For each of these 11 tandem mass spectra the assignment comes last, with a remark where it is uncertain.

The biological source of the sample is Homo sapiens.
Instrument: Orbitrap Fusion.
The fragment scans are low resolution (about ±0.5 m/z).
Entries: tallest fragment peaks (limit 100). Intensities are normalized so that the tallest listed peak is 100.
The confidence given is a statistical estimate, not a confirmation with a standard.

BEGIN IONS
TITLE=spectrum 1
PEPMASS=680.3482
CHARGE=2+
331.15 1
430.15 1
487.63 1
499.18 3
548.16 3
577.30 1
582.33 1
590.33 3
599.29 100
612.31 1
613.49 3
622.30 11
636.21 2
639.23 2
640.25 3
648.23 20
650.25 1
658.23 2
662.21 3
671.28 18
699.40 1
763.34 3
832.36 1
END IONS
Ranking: unknown

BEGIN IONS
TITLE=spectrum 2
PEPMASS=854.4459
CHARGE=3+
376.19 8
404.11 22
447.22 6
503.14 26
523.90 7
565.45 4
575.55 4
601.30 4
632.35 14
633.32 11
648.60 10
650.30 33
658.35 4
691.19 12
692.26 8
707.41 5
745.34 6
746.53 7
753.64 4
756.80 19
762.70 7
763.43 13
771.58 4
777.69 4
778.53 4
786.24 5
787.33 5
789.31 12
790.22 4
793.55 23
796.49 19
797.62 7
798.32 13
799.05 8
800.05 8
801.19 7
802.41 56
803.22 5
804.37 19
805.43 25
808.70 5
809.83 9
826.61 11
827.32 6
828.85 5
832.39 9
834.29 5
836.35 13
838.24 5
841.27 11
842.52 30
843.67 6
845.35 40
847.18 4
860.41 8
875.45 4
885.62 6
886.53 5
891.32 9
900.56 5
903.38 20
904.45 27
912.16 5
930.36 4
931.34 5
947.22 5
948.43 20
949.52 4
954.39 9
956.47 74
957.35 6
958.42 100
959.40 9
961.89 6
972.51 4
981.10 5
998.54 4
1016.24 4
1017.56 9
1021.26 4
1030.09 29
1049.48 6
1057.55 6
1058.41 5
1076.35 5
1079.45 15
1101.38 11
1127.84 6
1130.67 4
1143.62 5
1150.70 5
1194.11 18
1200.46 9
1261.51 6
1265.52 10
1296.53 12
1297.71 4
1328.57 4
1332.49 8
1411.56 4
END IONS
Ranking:
1) [+229.1629]-TFS[+79.9663]TVLPQIDTTGQLFVQTR [weak, 55%]
2) [+229.1629]-TFST[+79.9663]VLPQIDTTGQLFVQTR [very weak, 25%]
3) [+229.1629]-T[+79.9663]FSTVLPQIDTTGQLFVQTR [very weak, 15%]
Too few site-determining ions to place the modification firmly.
Protein: Acyl-CoA dehydrogenase family member 11 (ACAD11, Q709F0)
Species: Homo sapiens
Matched peaks for the first candidate: 404.11 -> y3; 503.14 -> y4; 650.30 -> y5; 763.43 -> y6; 948.43 -> y8; 1049.48 -> y9; 1150.70 -> y10; 1265.52 -> y11; 802.41 -> y14++; 845.35 -> b5; 958.42 -> b6; 1296.53 -> b9; 1411.56 -> b10; 756.80 -> b11++; 836.35 -> b13++; 956.47 -> b15++; 1030.09 -> b16++; 1079.45 -> b17++; 1143.62 -> b18++; 1194.11 -> b19++; 632.35 -> y5-H2O; 793.55 -> y14-H2O++; 860.41 -> b6-H3PO4; 798.32 -> b12-H2O++; 981.10 -> b16-H3PO4++; 949.52 -> y8 isotope; 959.40 -> b6 isotope; 1297.71 -> b9 isotope

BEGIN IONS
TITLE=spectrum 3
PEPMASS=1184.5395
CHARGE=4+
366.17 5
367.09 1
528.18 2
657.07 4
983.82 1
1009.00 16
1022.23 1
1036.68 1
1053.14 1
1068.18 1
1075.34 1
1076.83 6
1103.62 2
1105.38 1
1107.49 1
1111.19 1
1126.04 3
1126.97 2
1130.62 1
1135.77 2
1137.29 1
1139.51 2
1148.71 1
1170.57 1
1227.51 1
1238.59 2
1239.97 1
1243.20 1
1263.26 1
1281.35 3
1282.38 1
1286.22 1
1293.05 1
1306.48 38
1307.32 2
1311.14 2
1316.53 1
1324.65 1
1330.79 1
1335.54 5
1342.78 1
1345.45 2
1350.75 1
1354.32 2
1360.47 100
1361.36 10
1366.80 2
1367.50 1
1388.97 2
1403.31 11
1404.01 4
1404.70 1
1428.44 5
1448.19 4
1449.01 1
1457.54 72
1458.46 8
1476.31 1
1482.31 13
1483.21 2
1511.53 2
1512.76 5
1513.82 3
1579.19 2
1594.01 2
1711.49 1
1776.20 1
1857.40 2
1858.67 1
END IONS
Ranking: unknown

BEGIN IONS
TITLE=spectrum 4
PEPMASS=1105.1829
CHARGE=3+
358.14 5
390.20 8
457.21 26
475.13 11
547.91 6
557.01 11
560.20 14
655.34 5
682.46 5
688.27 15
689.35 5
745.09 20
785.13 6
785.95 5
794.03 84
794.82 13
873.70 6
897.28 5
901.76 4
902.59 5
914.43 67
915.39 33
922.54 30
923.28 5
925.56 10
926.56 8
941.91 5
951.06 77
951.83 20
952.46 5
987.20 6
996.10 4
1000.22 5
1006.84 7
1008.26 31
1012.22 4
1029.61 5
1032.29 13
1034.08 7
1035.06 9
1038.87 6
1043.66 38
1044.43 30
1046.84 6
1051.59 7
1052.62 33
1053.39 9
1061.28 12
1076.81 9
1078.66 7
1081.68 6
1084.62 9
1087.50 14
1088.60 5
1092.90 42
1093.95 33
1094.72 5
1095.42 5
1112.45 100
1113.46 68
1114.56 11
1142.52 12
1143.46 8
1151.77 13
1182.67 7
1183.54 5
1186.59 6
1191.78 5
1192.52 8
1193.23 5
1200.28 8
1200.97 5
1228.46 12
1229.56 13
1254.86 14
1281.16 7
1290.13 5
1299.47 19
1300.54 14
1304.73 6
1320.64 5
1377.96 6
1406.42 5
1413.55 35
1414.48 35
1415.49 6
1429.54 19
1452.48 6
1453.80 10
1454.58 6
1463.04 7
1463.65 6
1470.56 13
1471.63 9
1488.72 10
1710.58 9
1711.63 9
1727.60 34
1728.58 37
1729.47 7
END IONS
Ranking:
1) [+229.1629]-QVPGAAGDSSEANGPC[+57.0215]PS[+79.9663]PIPTPEQGLSQR [strong, 85%]
2) [+229.1629]-QVPGAAGDSSEANGPC[+57.0215]PSPIPT[+79.9663]PEQGLSQR [very weak, 10%]
Too few site-determining ions to place the modification firmly.
Chemical formula: C132[13C]4H219N39[15N]O52PS
Error: -0.5 ppm
Protein: Paralemmin-3 (PALM3, A6NDB9)
Species: Homo sapiens
Matched peaks for the first candidate: 390.20 -> y3; 560.20 -> y5; 688.27 -> y6; 914.43 -> y8; 1112.45 -> y10; 794.03 -> y14++; 922.54 -> y16++; 951.06 -> y17++; 1008.26 -> y18++; 1043.66 -> y19++; 1281.16 -> y24++; 358.14 -> b1; 457.21 -> b2; 1228.46 -> b11; 1299.47 -> b12; 1413.55 -> b13; 1470.56 -> b14; 1727.60 -> b16; 1095.42 -> y10-NH3; 1488.72 -> y14-H3PO4; 901.76 -> y17-H3PO4++; 941.91 -> y17-H2O++; 1142.52 -> y21-H2O++; 1052.62 -> b20-H3PO4++; 1453.80 -> b27-H2O++; 1151.77 -> b22-H3PO4++ or y21++; 1429.54 -> y28++ or y29-H3PO4++; 689.35 -> y6 isotope; 915.39 -> y8 isotope; 1113.46 -> y10 isotope; 1300.54 -> b12 isotope; 1414.48 -> b13 isotope; 1728.58 -> b16 isotope

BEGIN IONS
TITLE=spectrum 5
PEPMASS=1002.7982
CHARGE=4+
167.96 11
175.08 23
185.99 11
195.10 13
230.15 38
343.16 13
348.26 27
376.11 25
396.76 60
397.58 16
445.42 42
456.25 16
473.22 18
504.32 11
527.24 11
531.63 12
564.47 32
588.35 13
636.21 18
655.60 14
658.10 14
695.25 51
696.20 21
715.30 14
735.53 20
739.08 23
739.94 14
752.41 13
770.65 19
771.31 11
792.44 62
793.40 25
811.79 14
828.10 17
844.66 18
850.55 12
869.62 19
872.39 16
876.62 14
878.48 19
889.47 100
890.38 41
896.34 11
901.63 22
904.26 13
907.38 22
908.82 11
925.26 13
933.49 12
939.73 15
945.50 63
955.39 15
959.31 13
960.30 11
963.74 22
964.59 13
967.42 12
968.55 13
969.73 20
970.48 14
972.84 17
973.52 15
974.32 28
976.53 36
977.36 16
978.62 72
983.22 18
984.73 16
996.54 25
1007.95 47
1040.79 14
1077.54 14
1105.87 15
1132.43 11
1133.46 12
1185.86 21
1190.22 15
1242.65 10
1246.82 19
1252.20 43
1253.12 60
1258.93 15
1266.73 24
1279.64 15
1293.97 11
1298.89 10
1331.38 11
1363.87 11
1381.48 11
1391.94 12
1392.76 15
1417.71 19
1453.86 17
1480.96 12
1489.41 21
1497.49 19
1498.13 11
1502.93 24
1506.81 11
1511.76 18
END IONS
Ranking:
1) [+229.1629]-LTSGK[+229.1629]LSGINEIPRPFS[+79.9663]PPVTSNTSPPPAAPLAR [weak, 45%]
2) [+229.1629]-LTSGK[+229.1629]LS[+79.9663]GINEIPRPFSPPVTSNTSPPPAAPLAR [very weak, 35%]
3) [+229.1629]-LTSGK[+229.1629]LSGINEIPRPFSPPVTS[+79.9663]NTSPPPAAPLAR [very weak, 10%]
4) [+229.1629]-LTSGK[+229.1629]LSGINEIPRPFSPPVT[+79.9663]SNTSPPPAAPLAR [very weak, 5%]
Too few site-determining ions to place the modification firmly.
Protein: F-BAR domain only protein 2 (FCHO2, Q0JRZ9)
Species: Homo sapiens
Matched peaks for the first candidate: 175.08 -> y1; 456.25 -> y4; 527.24 -> y5; 695.25 -> y7; 348.26 -> y7++; 792.44 -> y8; 396.76 -> y8++; 889.47 -> y9; 445.42 -> y9++; 976.53 -> y10; 1077.54 -> y11; 343.16 -> b1; 588.35 -> b4; 473.22 -> b5++; 1007.95 -> b25-H3PO4+++; 978.62 -> precursor-H3PO4++++; 696.20 -> y7 isotope; 793.40 -> y8 isotope; 890.38 -> y9 isotope; 977.36 -> y10 isotope

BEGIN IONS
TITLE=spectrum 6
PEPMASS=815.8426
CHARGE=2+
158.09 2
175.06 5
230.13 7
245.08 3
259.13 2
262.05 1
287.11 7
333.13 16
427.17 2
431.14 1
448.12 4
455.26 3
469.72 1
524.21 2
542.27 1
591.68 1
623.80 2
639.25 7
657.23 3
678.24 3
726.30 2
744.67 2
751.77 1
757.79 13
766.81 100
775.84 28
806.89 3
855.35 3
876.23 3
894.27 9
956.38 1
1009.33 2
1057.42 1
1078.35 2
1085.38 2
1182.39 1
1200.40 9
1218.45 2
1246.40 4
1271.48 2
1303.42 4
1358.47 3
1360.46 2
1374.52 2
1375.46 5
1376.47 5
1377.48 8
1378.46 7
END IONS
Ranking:
1) [+229.1629]-GPAS[+79.9663]DSETEDASR [weak, 55%]
2) [+229.1629]-GPASDS[+79.9663]ETEDASR [weak, 45%]
Too few site-determining ions to place the modification firmly.
Protein: Protein IWS1 homolog (IWS1, Q96ST2)
Species: Homo sapiens
Matched peaks for the first candidate: 175.06 -> y1; 262.05 -> y2; 333.13 -> y3; 448.12 -> y4; 678.24 -> y6; 894.27 -> y8; 287.11 -> b1; 455.26 -> b3; 158.09 -> y1-NH3; 245.08 -> y2-NH3; 431.14 -> y4-NH3; 876.23 -> y8-H2O; 1078.35 -> y10-H3PO4; 1246.40 -> y12-H3PO4; 524.21 -> b4-H3PO4; 639.25 -> b5-H3PO4; 726.30 -> b6-H3PO4; 855.35 -> b7-H3PO4; 956.38 -> b8-H3PO4; 1085.38 -> b9-H3PO4; 1200.40 -> b10-H3PO4; 1271.48 -> b11-H3PO4; 1358.47 -> b12-H3PO4; 259.13 -> a1; 427.17 -> a3; 766.81 -> precursor-H3PO4++; 806.89 -> precursor-H2O++

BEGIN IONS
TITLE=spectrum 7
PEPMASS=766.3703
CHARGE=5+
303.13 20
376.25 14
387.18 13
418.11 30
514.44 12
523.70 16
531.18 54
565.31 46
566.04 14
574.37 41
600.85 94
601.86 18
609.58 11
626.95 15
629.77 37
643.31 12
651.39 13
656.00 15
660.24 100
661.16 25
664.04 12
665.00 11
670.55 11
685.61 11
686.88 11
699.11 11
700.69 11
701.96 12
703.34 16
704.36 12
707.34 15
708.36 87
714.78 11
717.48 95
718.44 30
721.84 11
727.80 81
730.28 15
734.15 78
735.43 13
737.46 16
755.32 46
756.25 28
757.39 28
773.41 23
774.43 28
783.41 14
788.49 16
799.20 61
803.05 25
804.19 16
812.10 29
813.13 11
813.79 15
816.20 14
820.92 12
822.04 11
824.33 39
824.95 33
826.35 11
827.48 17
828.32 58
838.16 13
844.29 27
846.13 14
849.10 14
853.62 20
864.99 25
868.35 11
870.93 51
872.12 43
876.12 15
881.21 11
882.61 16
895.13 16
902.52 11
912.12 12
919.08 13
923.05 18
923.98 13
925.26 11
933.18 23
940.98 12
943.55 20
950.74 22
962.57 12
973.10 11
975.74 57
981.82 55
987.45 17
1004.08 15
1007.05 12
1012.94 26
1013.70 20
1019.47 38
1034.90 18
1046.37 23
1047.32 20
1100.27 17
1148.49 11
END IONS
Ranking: no confident match

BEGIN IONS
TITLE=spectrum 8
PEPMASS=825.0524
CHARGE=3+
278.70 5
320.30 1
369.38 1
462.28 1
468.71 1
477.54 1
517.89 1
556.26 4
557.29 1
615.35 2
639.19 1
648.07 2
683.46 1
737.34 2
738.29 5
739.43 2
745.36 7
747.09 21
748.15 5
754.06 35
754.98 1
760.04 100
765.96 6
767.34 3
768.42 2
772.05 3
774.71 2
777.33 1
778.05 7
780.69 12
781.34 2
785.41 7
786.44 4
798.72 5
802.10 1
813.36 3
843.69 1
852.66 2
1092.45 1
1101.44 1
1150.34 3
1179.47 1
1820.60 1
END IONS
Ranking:
1) [+229.1629]-QGSITS[+79.9663]PQANEQSVT[+79.9663]PQRR [moderate, 75%]
2) [+229.1629]-QGSIT[+79.9663]SPQANEQSVT[+79.9663]PQRR [very weak, 15%]
3) [+229.1629]-QGS[+79.9663]ITSPQANEQSVT[+79.9663]PQRR [very weak, 5%]
Too few site-determining ions to place the modification firmly.
Protein: Serine/arginine repetitive matrix protein 2 (SRRM2, Q9UQ35)
Species: Homo sapiens
Matched peaks for the first candidate: 556.26 -> y4; 278.70 -> y4++; 1179.47 -> b9; 1150.34 -> b18++; 785.41 -> b6-H3PO4; 747.09 -> y13-H3PO4++ or y12++; 557.29 -> y4 isotope; 786.44 -> b6-H3PO4 isotope

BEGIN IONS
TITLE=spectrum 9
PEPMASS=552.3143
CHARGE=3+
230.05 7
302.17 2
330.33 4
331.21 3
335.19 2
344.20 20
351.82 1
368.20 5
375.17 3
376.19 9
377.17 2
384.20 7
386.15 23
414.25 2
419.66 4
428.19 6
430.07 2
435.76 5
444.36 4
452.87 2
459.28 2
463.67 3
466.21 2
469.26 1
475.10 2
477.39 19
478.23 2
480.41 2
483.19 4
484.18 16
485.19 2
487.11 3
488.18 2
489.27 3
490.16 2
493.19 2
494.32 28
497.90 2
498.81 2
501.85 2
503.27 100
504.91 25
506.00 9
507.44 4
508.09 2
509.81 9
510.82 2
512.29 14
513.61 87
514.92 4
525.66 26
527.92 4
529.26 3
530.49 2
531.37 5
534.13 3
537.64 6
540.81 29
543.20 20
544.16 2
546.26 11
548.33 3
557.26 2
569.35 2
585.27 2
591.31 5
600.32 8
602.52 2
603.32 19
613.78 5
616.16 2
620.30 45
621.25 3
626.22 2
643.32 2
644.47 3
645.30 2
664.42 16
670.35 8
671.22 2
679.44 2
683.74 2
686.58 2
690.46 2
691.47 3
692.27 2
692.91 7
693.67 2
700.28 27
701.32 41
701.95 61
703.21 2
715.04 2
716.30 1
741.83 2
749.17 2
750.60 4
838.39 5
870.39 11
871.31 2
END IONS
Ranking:
1) [+229.1629]-TISRPAVGS[+79.9663]TK[+229.1629] [strong, 85%]
2) [+229.1629]-TISRPAVGST[+79.9663]K[+229.1629] [very weak, 10%]
Too few site-determining ions to place the modification firmly.
Chemical formula: C63[13C]8H126N17[15N]2O23P
Error: -0.6 ppm
Protein: Proto-oncogene vav (VAV1, P15498)
Species: Homo sapiens
Matched peaks for the first candidate: 376.19 -> y1; 477.39 -> y2; 701.32 -> y4; 444.36 -> b2; 531.37 -> b3; 344.20 -> b4++; 603.32 -> y4-H3PO4; 540.81 -> b9-H3PO4++; 591.31 -> b10-H3PO4++; 503.27 -> a3; 377.17 -> y1 isotope; 478.23 -> y2 isotope

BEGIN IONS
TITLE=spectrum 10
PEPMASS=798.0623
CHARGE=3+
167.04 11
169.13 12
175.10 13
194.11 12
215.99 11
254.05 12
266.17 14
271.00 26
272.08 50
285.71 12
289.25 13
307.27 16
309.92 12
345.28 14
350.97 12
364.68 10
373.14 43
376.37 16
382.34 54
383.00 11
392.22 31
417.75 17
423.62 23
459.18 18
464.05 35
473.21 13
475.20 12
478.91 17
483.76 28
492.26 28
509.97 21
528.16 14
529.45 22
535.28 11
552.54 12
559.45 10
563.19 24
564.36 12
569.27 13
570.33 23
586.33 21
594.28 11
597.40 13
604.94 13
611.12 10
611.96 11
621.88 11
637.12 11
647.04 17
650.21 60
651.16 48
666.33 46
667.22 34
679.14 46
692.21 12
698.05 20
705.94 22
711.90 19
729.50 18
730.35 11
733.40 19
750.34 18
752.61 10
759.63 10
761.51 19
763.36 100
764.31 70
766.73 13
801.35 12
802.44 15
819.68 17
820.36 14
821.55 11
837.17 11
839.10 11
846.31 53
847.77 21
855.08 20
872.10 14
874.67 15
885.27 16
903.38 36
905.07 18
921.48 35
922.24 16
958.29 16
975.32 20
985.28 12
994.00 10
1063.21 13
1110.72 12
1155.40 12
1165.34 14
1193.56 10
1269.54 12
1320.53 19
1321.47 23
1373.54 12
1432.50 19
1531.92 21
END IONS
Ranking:
1) [+229.1629]-FSVSPSSPSSQQT[+79.9663]PPPVTPR [weak, 60%]
2) [+229.1629]-FSVSPSSPSS[+79.9663]QQTPPPVTPR [very weak, 15%]
3) [+229.1629]-FSVSPSSPS[+79.9663]SQQTPPPVTPR [very weak, 10%]
4) [+229.1629]-FSVSPSS[+79.9663]PSSQQTPPPVTPR [very weak, 10%]
Too few site-determining ions to place the modification firmly.
Protein: Dedicator of cytokinesis protein 1 (DOCK1, Q14185)
Species: Homo sapiens
Matched peaks for the first candidate: 175.10 -> y1; 272.08 -> y2; 373.14 -> y3; 569.27 -> y5; 666.33 -> y6; 763.36 -> y7; 382.34 -> y7++; 872.10 -> y16++; 464.05 -> b2; 563.19 -> b3; 650.21 -> b4; 921.48 -> b7; 1320.53 -> b11; 254.05 -> y2-H2O; 846.31 -> y8-H3PO4; 535.28 -> a3; 903.38 -> b7-H2O or b15-H2O++; 564.36 -> b3 isotope

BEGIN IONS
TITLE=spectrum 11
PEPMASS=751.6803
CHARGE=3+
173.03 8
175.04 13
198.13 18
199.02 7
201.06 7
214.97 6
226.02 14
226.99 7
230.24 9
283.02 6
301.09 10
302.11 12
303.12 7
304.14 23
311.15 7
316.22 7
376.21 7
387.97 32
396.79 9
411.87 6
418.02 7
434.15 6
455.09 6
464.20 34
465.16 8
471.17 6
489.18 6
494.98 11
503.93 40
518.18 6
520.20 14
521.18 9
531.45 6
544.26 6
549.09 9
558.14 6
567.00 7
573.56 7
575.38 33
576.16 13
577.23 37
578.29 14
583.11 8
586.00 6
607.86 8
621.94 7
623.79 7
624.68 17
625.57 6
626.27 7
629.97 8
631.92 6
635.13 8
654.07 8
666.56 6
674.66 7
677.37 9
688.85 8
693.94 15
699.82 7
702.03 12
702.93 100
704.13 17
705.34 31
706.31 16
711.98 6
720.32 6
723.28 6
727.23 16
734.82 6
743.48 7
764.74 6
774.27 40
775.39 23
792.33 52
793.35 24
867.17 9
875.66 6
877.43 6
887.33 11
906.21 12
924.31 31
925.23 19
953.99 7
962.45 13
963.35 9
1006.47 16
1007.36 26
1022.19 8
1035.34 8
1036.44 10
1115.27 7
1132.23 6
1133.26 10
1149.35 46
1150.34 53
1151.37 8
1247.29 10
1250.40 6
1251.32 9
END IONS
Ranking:
1) [+229.1629]-AYLQSITPQGYS[+79.9663]DSEER [strong, 95%]
Chemical formula: C91[13C]4H147N23[15N]O37P
Error: -0.5 ppm
Protein: Zinc finger E-box-binding homeobox 2 (ZEB2, O60315)
Species: Homo sapiens
Matched peaks: 175.04 -> y1; 304.14 -> y2; 520.20 -> y4; 635.13 -> y5; 1022.19 -> y8; 1150.34 -> y9; 1247.29 -> y10; 624.68 -> y10++; 674.66 -> y11++; 301.09 -> b1; 464.20 -> b2; 577.23 -> b3; 705.34 -> b4; 792.33 -> b5; 396.79 -> b5++; 1006.47 -> b7; 503.93 -> b7++; 434.15 -> y7-H3PO4++; 924.31 -> y8-H3PO4; 1250.40 -> y11-H3PO4; 677.37 -> a4; 877.43 -> a6; 575.38 -> y10-H3PO4++ or y9++; 867.17 -> b13++ or y7-H3PO4; 465.16 -> b2 isotope; 578.29 -> b3 isotope; 706.31 -> b4 isotope; 793.35 -> b5 isotope; 925.23 -> y8-H3PO4 isotope; 1151.37 -> y9 isotope